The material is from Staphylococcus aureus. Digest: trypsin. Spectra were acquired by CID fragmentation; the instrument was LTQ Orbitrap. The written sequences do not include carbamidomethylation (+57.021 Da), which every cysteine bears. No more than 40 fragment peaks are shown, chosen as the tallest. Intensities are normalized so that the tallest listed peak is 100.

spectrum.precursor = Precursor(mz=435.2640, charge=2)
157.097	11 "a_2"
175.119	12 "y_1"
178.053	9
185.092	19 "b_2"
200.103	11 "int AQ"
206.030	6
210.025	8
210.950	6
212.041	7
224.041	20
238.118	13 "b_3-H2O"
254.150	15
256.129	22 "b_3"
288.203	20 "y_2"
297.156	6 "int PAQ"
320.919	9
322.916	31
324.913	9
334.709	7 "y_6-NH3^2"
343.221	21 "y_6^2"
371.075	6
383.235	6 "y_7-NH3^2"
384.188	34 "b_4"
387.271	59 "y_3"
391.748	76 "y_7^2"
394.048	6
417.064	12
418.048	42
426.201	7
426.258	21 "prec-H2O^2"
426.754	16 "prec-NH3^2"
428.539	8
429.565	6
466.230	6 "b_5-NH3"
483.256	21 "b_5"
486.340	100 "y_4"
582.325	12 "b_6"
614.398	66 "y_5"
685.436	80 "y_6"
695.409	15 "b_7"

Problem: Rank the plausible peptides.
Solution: SPAQVVLR
Confidence: 99%

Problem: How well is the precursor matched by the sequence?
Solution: The calculated m/z equals 435.2638; accordingly, the error equals +0.5 ppm.